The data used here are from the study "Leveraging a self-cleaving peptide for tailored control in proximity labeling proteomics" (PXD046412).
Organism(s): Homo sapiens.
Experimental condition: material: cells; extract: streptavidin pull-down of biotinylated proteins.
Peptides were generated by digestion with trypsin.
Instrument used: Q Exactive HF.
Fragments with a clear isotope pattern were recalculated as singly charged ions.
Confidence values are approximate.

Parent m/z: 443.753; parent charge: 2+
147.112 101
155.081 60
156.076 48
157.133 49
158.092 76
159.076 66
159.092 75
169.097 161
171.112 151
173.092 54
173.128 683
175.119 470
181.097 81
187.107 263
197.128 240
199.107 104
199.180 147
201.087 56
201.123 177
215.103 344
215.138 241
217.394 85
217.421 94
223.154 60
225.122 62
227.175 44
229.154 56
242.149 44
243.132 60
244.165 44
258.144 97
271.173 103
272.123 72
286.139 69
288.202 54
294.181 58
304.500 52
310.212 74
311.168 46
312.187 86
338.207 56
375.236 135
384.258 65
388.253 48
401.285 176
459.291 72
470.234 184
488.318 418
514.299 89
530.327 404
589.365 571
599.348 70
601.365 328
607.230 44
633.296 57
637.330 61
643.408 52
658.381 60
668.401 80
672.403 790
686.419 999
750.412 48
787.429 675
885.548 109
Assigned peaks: 175.119 -> y1 +R; 288.202 -> y2 +L; 401.285 -> y3 +L; 530.327 -> y4 +E; 601.365 -> y5 +A; 672.403 -> y6 +A; 787.429 -> y7 +D; 215.103 -> b2 +VD; 286.139 -> b3 +A; 158.092 -> y1-NH3; 271.173 -> y2-NH3; 384.258 -> y3-NH3; 187.107 -> a2; 258.144 -> a3; 272.123 -> AAE internal
Peptide: VDAAELLR
Confidence: 99%
Other possibilities: n/a
Elemental formula: C38H67N11O13
Calculated monoisotopic mass: 885.4920 Da
Intensity explained: 38%
Bonds covered: 7 of 7
From protein: Nuclear pore complex protein Nup160 (NUP160, Q12769)
Location: 1332-1339
Observed mass: 885.491 Da